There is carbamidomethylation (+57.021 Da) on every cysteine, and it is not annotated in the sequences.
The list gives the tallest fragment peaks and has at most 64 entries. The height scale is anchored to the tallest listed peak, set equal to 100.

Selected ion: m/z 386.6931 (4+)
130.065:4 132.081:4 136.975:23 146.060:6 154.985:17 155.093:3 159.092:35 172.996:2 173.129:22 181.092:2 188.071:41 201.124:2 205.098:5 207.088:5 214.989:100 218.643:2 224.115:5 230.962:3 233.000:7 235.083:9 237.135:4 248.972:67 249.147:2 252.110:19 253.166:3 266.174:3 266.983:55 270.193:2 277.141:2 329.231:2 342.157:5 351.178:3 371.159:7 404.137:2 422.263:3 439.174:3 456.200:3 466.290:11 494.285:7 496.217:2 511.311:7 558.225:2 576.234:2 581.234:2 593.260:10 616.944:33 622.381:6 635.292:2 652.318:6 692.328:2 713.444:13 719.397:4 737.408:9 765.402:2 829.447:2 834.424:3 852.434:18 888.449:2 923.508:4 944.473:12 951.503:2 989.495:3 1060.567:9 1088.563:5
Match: SIRHKDDVHNHW (prob. 0.99)
Elemental formula: C67H98N24O19
Monoisotopic mass: 1542.7440 Da
Error: -0.5 ppm
Peptide ends: one end was not made by the enzyme
Stretches of unproven order: S1-I2, R3-H4
Fragment assignments:
159.092 W immonium
173.129 a2
852.434 b7
466.290 a4
593.260 y4
737.408 b6
1060.567 a9
494.285 b4
622.381 b5
342.157 y2
205.098 y1
1088.563 b9
923.508 a8
719.397 b6-H2O
456.200 y3
439.174 y3-NH3
834.424 b7-H2O
422.263 internal RHK
351.178 internal VHN
576.234 y4-NH3
329.231 a3
951.503 b8
201.124 b2
496.217 internal HKDD
692.328 y5

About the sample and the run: The sample is from Caenorhabditis elegans. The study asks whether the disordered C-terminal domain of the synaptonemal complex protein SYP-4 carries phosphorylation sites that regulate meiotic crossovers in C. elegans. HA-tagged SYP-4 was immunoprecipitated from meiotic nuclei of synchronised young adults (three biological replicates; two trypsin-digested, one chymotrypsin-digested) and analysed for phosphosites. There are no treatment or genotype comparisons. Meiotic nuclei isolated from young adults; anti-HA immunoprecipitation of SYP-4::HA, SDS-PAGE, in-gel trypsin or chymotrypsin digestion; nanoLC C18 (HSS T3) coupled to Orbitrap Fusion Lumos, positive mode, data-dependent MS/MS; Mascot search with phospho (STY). Sample conditions: strain: syp-4::ha(ie29); gfp::cosa-1(meIs8); genotype: HA-tagged SYP-4, GFP-tagged COSA-1; material: meiotic nuclei from germline; time: young adult (48 hours after L1); medium: peptone-enriched nematode growth medium with E. coli OP50; treatment: bait: anti-HA antibody (SYP-4::HA); extract: anti-HA immunoprecipitation, in-gel digestion. Enzyme used for proteolysis: chymotrypsin.